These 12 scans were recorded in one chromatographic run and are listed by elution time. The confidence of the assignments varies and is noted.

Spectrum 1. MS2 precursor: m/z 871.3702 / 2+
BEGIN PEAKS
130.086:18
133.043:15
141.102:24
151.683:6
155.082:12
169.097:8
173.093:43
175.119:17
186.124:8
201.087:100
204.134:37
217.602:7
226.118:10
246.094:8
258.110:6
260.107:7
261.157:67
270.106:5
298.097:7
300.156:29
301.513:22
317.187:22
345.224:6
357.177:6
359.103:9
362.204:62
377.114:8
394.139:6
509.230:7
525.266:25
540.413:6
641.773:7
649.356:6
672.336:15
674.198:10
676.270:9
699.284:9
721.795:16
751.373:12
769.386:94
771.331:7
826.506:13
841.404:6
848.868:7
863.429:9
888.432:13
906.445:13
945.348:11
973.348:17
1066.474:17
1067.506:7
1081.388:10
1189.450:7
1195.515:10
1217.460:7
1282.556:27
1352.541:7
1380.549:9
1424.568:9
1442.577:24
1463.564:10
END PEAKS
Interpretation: none found
Neutral mass: 1740.726 Da

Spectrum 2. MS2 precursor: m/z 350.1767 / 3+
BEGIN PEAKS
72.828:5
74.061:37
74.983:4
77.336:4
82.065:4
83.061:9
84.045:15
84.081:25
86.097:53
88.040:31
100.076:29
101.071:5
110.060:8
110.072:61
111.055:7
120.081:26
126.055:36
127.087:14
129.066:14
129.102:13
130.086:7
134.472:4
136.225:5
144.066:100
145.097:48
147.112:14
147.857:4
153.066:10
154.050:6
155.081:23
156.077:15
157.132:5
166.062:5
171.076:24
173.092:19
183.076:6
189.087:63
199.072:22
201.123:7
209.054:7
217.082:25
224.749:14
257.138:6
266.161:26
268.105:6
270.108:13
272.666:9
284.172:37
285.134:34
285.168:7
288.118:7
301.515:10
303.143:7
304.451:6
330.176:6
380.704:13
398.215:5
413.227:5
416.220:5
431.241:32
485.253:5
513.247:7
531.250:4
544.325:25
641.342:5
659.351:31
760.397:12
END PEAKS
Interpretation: DTATDLFHK via the M+1 peak
Confidence in the match: confident
Cleavages seen: 7 of 8; Neutral mass: 1047.508 Da (M+1 peak); Residues whose order the peaks leave open: D1-T2
Annotated peaks:
74.061 → y1^2
84.081 → Imm-K-NH3
86.097 → Imm-L/I
88.040 → a1
110.072 → Imm-H
120.081 → Imm-F
129.102 → y1-H2O
130.086 → y1-NH3
145.097 → int TA-CO
147.112 → y1
155.081 → int TA-H2O
173.092 → int TA
189.087 → a2
199.072 → b2-H2O
217.082 → b2
257.138 → int FH-CO
266.161 → y2-H2O
270.108 → b3-H2O
272.666 → y4^2
284.172 → y2
285.134 → int FH
288.118 → b3
330.176 → y5^2
380.704 → y6^2
398.215 → int LFH
413.227 → y3-H2O
416.220 → y7^2
431.241 → y3
513.247 → int DLFH
544.325 → y4
641.342 → y5-H2O
659.351 → y5
760.397 → y6

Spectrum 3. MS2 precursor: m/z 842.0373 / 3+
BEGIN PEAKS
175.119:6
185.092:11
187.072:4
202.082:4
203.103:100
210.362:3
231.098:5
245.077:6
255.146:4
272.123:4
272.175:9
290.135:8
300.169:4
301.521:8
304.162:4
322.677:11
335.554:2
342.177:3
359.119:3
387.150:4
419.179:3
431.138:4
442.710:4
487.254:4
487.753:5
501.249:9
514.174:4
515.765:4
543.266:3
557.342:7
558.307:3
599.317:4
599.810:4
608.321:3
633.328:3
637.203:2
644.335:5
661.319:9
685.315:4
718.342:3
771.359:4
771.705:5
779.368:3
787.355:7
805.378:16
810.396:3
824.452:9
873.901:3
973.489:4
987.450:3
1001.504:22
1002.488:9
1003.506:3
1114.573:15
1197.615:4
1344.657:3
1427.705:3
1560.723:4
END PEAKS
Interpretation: IWSHHGSPVLTETDGEEDENSPS via the M+1 peak
Confidence in the match: fairly confident
Cleavages seen: 12 of 22; Neutral mass: 2523.090 Da (M+1 peak); Residues whose order the peaks leave open: I1-W2, S3-H5, P8-V9, T13-D14, G15-E16, E17-N20, P22-S23
Annotated peaks:
185.092 → y2-H2O
187.072 → int GE
202.082 → int NS
203.103 → y2
231.098 → int TE
245.077 → int ED
272.123 → y3-H2O
272.175 → a2
290.135 → y3
300.169 → b2
359.119 → int DEN
387.150 → y4-NH3
419.179 → int SHHG
431.138 → int DGEE
442.710 → b8-H2O^2
501.249 → b9^2
599.317 → b11-H2O^2
608.321 → b11^2
633.328 → a5
661.319 → b5
718.342 → b6
787.355 → b7-H2O
805.378 → b7
873.901 → b16^2
1001.504 → b9
1114.573 → b10
1197.615 → b11-H2O
1344.657 → b12
1427.705 → b13-H2O
1560.723 → b14

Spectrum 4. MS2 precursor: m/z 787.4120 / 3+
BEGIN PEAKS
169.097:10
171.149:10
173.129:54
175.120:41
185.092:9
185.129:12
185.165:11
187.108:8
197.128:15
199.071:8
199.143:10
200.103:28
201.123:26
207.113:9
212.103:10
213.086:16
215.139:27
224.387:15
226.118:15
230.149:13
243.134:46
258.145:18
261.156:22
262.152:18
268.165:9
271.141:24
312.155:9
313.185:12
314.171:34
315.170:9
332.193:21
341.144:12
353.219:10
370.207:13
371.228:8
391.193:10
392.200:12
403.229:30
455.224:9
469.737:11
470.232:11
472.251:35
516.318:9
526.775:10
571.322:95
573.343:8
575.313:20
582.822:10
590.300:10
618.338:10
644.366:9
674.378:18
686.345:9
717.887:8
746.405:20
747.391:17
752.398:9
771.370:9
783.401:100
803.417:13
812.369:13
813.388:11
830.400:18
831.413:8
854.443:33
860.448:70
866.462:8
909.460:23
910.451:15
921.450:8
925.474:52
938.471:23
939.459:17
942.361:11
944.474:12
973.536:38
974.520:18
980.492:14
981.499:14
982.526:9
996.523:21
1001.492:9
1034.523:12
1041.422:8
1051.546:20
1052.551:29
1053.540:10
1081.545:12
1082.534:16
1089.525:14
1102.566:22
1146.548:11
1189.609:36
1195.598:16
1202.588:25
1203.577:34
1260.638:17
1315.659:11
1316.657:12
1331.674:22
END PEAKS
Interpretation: TVADEGSLGIVIGGSGNGEQIAANK via the M+3 peak
Confidence in the match: fairly confident
Cleavages seen: 11 of 24; Neutral mass: 2359.214 Da (M+3 peak); Residues whose order the peaks leave open: T1-V2, A3-G9, I10-V11, G13-S15, N17-E19, N24-K25
Annotated peaks:
173.129 → a2
201.123 → b2
261.156 → y2
314.171 → y6-NH3^2
315.170 → y3-NH3
332.193 → y3
403.229 → y4
516.318 → y5
644.366 → y6
812.369 → b9-H2O
830.400 → b9
925.474 → b10-H2O
944.474 → y9
1001.492 → y10
1034.523 → y22-H2O^2
1202.588 → y13
1315.659 → y14
1316.657 → y14 M+1

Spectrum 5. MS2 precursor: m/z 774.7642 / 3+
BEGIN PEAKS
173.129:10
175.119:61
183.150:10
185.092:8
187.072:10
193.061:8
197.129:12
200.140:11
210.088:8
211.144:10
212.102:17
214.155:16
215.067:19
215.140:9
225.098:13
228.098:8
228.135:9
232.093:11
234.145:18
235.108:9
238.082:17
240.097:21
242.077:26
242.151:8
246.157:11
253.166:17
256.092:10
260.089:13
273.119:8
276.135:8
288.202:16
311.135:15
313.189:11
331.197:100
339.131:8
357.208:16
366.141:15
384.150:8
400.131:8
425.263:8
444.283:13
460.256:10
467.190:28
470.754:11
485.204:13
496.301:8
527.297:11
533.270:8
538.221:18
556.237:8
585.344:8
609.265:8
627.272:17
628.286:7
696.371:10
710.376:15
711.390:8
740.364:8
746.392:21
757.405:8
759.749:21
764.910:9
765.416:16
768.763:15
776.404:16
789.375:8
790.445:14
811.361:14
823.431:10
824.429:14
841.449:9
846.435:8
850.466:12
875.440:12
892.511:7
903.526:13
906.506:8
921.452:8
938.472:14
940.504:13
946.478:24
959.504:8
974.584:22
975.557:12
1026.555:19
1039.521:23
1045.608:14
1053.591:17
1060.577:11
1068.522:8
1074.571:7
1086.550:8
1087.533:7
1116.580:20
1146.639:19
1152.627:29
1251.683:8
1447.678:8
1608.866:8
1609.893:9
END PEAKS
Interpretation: LRETGRPFLVLTNNSIYTAR via the M+1 peak
Confidence in the match: confident
Cleavages seen: 11 of 19; Neutral mass: 2321.271 Da (M+1 peak); Residues whose order the peaks leave open: L1-R2, E3-R6, P7-L9, S15-I16, Y17-T18
Annotated peaks:
175.119 → y1
246.157 → y2
253.166 → b2-NH3
357.208 → b6^2
470.754 → b8-NH3^2
527.297 → b9-NH3^2
585.344 → b10^2
696.371 → b6-NH3
710.376 → y6
768.763 → prec-NH3^3
824.429 → y7
841.449 → b15-NH3^2
906.506 → b16^2
921.452 → y8-NH3
938.472 → y8
940.504 → b8-NH3
1026.555 → y18^2
1039.521 → y9
1053.591 → b9-NH3
1251.683 → y11
1608.866 → y14

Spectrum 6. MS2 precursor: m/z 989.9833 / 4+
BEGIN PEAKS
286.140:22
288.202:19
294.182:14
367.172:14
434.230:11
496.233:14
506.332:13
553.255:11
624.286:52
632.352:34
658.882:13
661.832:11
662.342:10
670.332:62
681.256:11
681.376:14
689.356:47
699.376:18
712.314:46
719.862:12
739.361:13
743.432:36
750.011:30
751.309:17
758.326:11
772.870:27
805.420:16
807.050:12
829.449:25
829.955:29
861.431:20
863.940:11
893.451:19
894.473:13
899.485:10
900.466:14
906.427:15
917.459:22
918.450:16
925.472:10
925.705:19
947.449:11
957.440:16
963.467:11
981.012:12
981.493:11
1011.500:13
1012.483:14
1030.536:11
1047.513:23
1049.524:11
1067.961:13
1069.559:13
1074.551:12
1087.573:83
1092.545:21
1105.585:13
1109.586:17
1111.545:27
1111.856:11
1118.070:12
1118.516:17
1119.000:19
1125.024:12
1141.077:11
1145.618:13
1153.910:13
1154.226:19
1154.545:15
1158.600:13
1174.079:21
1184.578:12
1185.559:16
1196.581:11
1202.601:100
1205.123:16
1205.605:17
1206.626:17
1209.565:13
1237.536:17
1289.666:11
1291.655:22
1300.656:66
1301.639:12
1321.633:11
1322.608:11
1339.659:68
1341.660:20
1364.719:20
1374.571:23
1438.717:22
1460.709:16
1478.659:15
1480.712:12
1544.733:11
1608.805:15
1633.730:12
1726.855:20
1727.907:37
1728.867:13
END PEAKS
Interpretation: WATHGAPSDENAHPHLSPDNLVAVVHN[+0.9840]GIIDNASELR via the M+2 peak
Confidence in the match: fairly confident
Cleavages seen: 18 of 36; Neutral mass: 3955.904 Da (M+2 peak); Residues whose order the peaks leave open: W1-H4, P7-D9, E10-A12, P14-N20, I30-D31, N32-E35, L36-R37
Annotated peaks:
286.140 → int N[+0.9840]GI
288.202 → y2
367.172 → int ATHG
496.233 → b4
553.255 → b5
624.286 → b6
661.832 → y12-NH3^2
670.332 → y12^2
689.356 → y6
712.314 → b20^3
719.862 → y13^2
750.011 → b21^3
917.459 → y8
918.450 → b26^3
1011.500 → y28^3
1030.536 → y9
1067.961 → b20^2
1069.559 → y10-H2O
1087.573 → y10
1153.910 → y33^3
1184.578 → y11-H2O
1185.559 → y11-NH3
1202.601 → y11
1209.565 → b23^2
1237.536 → b12
1321.633 → y12-H2O
1322.608 → y12-NH3
1339.659 → y12
1374.571 → b13
1438.717 → y13
1608.805 → y15

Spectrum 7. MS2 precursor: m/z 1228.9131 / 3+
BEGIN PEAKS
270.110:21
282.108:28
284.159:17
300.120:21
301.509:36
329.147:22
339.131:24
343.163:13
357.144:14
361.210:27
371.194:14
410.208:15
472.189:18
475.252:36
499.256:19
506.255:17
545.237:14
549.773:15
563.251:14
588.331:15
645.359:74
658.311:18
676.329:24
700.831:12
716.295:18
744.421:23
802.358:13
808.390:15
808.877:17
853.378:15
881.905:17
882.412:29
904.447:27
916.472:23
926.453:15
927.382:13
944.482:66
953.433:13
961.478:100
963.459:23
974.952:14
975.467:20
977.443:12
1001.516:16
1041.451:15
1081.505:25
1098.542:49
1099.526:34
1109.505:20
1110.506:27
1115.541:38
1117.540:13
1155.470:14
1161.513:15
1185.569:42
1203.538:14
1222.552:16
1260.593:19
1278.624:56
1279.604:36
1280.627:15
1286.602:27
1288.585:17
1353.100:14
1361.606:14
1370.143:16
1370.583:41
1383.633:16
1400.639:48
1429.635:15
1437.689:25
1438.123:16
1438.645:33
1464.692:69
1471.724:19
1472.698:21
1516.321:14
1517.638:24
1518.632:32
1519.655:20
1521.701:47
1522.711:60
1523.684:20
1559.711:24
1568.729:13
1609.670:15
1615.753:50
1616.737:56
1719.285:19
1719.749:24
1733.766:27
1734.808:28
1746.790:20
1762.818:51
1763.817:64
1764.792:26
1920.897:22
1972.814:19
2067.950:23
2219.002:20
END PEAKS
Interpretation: LSTSGTFIHGNYWGPDSVFGSANTSHGC[+57.0215]VGLNDVK via the M+3 peak
Confidence in the match: fairly confident
Alternative assignments: LSTSGTFIHGNYWGPDSVFGSAN[+0.9840]TSHGC[+57.0215]VGLNDVK via the M+2 peak [doubtful]
The 1 Da shift has two readings: isotope or deamidation.
Cleavages seen: 22 of 34; Neutral mass: 3683.717 Da (M+3 peak); Residues whose order the peaks leave open: L1-I8, P15-D16, S17-V18, G20-S21, D33-K35
Annotated peaks (top candidate):
270.110 → int GPD
282.108 → int PDS-H2O
284.159 → b3-H2O
300.120 → int PDS
329.147 → int NDV
343.163 → int LND
361.210 → y3
371.194 → b4-H2O
475.252 → y4
549.773 → y10^2
588.331 → y5
645.359 → y6
676.329 → b7-H2O
700.831 → y13^2
744.421 → y7
808.390 → y16^2
881.905 → y17^2
882.412 → y17^2 M+1
904.447 → y8
944.482 → b9
961.478 → y9
974.952 → y19^2
1001.516 → b10
1081.505 → y10-NH3
1098.542 → y10
1109.505 → y22^2
1115.541 → b11
1185.569 → y11
1260.593 → b12-H2O
1278.624 → b12
1286.602 → y12
1383.633 → y13-NH3
1400.639 → y13
1429.635 → y27-NH3^2
1438.123 → y27^2
1464.692 → b13
1471.724 → y14
1521.701 → b14
1522.711 → b14 M+1
1559.711 → y29-NH3^2
1615.753 → y16
1733.766 → b16
1762.818 → y17
1763.817 → y17 M+1

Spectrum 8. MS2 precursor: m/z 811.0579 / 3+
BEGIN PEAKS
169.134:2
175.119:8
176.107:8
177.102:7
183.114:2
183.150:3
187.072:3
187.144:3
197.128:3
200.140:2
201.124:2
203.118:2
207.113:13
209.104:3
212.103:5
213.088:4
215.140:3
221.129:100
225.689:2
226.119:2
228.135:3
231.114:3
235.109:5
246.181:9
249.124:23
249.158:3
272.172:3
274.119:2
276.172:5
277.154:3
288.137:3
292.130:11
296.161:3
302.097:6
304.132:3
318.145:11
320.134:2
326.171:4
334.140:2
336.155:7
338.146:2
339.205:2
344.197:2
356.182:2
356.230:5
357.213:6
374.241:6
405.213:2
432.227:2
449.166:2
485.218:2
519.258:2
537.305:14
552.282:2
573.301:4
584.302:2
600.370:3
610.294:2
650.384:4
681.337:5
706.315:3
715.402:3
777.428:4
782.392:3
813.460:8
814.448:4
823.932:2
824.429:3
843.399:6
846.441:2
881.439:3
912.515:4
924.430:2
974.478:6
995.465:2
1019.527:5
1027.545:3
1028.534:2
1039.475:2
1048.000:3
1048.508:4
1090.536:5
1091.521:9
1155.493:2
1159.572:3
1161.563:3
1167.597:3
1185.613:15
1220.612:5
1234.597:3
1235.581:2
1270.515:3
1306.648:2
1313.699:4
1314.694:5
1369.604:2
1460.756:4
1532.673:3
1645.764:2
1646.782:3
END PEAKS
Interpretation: TFSFGEN[+0.9840]GEFKGTDVYLYQVK via the M+1 peak
Confidence in the match: fairly confident
Cleavages seen: 15 of 20; Neutral mass: 2430.152 Da (M+1 peak); Residues whose order the peaks leave open: T1-F2, G5-E6, G8-E9, G12-T13, V20-K21
Annotated peaks:
187.072 → int GE
200.140 → int QV-CO
207.113 → int FS-CO
221.129 → a2
228.135 → int QV
231.114 → b2-H2O
235.109 → int FS
246.181 → y2
249.124 → b2
249.158 → int YL-CO
276.172 → int FK
277.154 → int YL
292.130 → int YQ
302.097 → int GEN[+0.9840]
318.145 → b3-H2O
334.140 → int FGE
336.155 → b3
356.230 → y3-H2O
357.213 → y3-NH3
374.241 → y3
405.213 → int EFK
449.166 → int FGEN[+0.9840]
537.305 → y4
584.302 → y10-H2O^2
650.384 → y5
813.460 → y6
823.932 → y14^2
824.429 → y14^2 M+1
881.439 → y15^2
912.515 → y7
974.478 → y17^2
1027.545 → y8
1039.475 → y18-NH3^2
1048.000 → y18^2
1048.508 → y18^2 M+1
1091.521 → y19^2
1167.597 → y10-H2O
1185.613 → y10
1313.699 → y11
1314.694 → y11 M+1
1460.756 → y12

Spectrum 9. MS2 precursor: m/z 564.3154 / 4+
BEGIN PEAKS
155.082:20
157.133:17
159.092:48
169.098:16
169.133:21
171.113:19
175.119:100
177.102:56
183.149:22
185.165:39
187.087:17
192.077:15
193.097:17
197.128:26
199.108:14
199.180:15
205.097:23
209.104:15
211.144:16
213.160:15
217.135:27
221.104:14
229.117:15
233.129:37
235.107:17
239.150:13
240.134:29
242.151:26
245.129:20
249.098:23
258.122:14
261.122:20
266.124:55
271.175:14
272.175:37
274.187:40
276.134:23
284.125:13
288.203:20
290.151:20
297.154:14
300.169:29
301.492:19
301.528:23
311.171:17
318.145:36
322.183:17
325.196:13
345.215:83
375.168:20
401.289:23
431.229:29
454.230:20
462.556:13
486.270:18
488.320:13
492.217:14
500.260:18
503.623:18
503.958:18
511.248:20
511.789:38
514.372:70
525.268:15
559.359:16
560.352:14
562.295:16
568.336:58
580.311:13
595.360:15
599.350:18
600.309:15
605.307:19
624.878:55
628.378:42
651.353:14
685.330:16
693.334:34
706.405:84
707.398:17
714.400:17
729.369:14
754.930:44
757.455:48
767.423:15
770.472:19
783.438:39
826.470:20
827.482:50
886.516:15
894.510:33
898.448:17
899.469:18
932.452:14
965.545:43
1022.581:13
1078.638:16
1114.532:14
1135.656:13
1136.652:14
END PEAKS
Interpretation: QKVDFAGPYLLAH[+57.0215]QDLLIR
Confidence in the match: leaning
Neutral mass: 2253.232 Da
Annotated peaks:
175.119 → y1
239.150 → b2-H2O
240.134 → b2-NH3
271.175 → y2-NH3
276.134 → int FAG
288.203 → y2
318.145 → int GPY
401.289 → y3
431.229 → int GPYL
454.230 → b4-NH3
503.623 → y12^3
503.958 → y12^3 M+1
511.789 → y8^2
514.372 → y4
568.336 → y9^2
600.309 → b5-H2O
624.878 → y10^2
706.405 → y11^2
729.369 → b7-NH3
754.930 → y12^2
757.455 → y6
783.438 → y13^2
1022.581 → y8
1135.656 → y9
1136.652 → y9 M+1

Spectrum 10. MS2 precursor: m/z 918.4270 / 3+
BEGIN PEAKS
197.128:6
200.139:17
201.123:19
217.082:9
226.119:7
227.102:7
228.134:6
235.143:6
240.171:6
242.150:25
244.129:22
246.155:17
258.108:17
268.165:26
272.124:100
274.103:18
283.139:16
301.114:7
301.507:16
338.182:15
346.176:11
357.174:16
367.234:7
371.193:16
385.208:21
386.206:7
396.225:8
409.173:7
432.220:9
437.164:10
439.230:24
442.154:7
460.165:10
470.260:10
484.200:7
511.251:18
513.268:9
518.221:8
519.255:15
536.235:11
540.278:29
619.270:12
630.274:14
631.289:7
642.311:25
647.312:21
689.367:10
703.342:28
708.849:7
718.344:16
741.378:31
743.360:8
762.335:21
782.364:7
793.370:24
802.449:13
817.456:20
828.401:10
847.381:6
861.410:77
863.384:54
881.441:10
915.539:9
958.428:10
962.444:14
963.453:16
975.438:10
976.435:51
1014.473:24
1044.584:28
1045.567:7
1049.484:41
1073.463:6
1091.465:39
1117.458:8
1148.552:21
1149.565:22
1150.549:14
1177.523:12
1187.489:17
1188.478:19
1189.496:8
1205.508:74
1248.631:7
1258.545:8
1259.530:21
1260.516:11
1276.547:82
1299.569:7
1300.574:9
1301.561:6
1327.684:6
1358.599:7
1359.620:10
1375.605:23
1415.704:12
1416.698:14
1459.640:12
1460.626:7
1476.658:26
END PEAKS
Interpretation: DGVIQEVSADYVTVANDDGTYTTYR via the M+1 peak
Confidence in the match: confident
Cleavages seen: 17 of 24; Neutral mass: 2752.259 Da (M+1 peak); Residues whose order the peaks leave open: D1-V3, S8-D10, Y11-V12, G19-T20, Y24-R25
Annotated peaks:
201.123 → int VT
242.150 → int IQ
244.129 → a3
258.108 → int QE
272.124 → b3
274.103 → int SAD
301.114 → int AND
338.182 → y2
357.174 → int QEV
371.193 → int IQE
385.208 → b4
386.206 → int TVAN
437.164 → int SADY
439.230 → y3
470.260 → int VIQE
513.268 → b5
540.278 → y4
642.311 → b6
703.342 → y5
741.378 → b7
861.410 → y7
881.441 → b9-H2O
958.428 → y8-H2O
976.435 → y8
1014.473 → b10
1073.463 → y9-H2O
1091.465 → y9
1187.489 → y10-H2O
1188.478 → y10-NH3
1205.508 → y10
1258.545 → y11-H2O
1276.547 → y11
1375.605 → y12
1459.640 → y13-NH3
1476.658 → y13

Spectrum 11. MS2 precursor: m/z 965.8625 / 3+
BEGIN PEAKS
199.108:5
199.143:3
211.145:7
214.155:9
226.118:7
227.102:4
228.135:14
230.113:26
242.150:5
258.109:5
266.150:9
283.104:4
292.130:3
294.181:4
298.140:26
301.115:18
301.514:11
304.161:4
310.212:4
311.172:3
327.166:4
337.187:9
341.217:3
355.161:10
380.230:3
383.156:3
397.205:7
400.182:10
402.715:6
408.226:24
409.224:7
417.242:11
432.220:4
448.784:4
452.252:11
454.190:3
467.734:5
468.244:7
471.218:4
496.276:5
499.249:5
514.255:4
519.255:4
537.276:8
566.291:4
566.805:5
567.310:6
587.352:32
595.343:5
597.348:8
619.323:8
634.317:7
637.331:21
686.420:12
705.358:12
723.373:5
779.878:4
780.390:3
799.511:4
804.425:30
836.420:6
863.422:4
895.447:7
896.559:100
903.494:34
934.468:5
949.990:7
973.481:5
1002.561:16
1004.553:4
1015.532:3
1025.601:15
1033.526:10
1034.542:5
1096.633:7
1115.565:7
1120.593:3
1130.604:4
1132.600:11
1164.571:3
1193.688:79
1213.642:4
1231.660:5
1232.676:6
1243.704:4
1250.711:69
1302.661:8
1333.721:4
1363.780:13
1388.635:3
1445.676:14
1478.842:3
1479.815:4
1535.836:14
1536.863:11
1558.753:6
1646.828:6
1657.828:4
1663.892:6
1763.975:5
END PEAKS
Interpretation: TQPPAAAPEAVVVQGDLGPAEPLVGLIER via the M+1 peak
Confidence in the match: confident
Cleavages seen: 22 of 28; Neutral mass: 2894.566 Da (M+1 peak); Residues whose order the peaks leave open: T1-Q2, P4-A6, P8-E9, G25-L26, E28-R29
Annotated peaks:
199.108 → int PE-CO
199.143 → int VV
211.145 → int PL
226.118 → int QP
227.102 → int PE
228.135 → int VQ
230.113 → b2
266.150 → int PPA
294.181 → y5^2
298.140 → int APE
301.115 → int QGD
304.161 → y2
310.212 → int PLV
311.172 → int PAAA
327.166 → b3
337.187 → int PPAA
355.161 → int GPAE
397.205 → int PEAV
400.182 → int VQGD
408.226 → int PPAAA
417.242 → y3
448.784 → y8^2
496.276 → int PEAVV
566.291 → b6
587.352 → y5
595.343 → int PEAVVV
597.348 → y11^2
619.323 → b7-H2O
637.331 → b7
686.420 → y6
799.511 → y7
863.422 → b9
896.559 → y8
934.468 → b10
1015.532 → b11-H2O
1025.601 → y9
1033.526 → b11
1096.633 → y10
1115.565 → b12-NH3
1132.600 → b12
1193.688 → y11
1213.642 → b13-H2O
1231.660 → b13
1232.676 → y12-H2O
1250.711 → y12
1363.780 → y13
1478.842 → y14
1535.836 → y15
1663.892 → y16

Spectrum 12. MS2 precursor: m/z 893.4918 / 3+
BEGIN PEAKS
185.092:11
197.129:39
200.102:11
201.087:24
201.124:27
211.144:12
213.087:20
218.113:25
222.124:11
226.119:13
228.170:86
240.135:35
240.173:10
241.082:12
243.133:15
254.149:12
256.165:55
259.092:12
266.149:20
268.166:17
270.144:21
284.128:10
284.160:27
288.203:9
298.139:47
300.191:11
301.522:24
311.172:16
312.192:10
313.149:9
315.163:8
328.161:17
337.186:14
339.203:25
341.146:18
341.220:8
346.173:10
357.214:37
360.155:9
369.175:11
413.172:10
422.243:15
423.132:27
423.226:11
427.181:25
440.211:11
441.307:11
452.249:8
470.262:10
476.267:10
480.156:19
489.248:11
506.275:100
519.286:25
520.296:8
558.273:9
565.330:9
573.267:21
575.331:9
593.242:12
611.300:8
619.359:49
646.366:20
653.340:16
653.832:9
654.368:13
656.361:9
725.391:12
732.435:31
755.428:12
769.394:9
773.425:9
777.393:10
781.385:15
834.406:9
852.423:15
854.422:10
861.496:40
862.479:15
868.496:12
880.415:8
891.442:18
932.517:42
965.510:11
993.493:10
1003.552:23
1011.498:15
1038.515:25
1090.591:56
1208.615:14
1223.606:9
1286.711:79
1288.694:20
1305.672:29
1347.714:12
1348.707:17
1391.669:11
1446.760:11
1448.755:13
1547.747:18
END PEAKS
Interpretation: SLVTSLATLN[+0.9840]GLGYPVSAAELLPYAR via the M+1 peak
Confidence in the match: fairly confident
Cleavages seen: 11 of 25; Neutral mass: 2677.454 Da (M+1 peak); Residues whose order the peaks leave open: S1-L2, T4-G13, P15-V16, P23-R26
Annotated peaks:
201.124 → b2
266.149 → int PVS-H2O
284.160 → int PVS
300.191 → b3
422.243 → y7-H2O^2
470.262 → b5-H2O
489.248 → y4-NH3
506.275 → y4
619.359 → y5
725.391 → y13^2
732.435 → y6
755.428 → b8-H2O
861.496 → y7
932.517 → y8
1003.552 → y9
1090.591 → y10
1286.711 → y12

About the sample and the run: organism=Streptomyces peucetius subsp. caesius. The protein sample was treated with trypsin for digestion. Mass spectrometer Q Exactive HF, fragmentation HCD.